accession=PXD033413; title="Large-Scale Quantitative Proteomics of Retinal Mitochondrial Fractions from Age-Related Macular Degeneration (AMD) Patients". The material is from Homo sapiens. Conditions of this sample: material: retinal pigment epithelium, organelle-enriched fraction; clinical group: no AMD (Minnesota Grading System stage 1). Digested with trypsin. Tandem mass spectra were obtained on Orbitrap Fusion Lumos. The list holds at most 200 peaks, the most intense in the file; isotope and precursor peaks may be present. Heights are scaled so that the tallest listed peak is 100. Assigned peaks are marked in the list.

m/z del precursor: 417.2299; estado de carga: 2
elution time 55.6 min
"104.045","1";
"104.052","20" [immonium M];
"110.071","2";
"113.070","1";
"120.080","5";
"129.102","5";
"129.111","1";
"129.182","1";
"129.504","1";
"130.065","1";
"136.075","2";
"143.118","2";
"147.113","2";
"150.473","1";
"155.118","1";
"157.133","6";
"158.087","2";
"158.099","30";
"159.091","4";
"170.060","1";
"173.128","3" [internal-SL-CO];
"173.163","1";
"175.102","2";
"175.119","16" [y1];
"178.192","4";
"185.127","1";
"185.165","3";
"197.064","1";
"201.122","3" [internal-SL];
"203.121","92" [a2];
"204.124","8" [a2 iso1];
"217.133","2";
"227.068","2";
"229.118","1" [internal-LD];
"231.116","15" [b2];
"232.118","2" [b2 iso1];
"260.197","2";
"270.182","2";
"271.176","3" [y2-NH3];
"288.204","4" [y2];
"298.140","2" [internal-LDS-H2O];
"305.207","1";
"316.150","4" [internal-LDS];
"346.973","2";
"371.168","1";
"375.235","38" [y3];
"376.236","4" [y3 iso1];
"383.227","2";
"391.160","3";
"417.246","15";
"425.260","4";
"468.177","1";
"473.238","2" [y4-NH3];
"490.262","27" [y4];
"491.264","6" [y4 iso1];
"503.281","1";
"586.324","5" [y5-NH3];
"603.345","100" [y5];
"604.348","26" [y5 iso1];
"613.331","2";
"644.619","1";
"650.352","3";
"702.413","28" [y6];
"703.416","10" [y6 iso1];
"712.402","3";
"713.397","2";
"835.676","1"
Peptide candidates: {"MVLDSLR": "near certain"}
Elemental formula: C35H64N10O11S
Mass error: -2.9 ppm
Backbone bonds with an ion: 6 of 6
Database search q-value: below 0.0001
Source protein: Solute carrier family 35 member F6 (SLC35F6, Q8N357)
Position in protein: 293-299
Species: Homo sapiens
Neutral mass: 832.445 Da
Order not shown by the fragments: none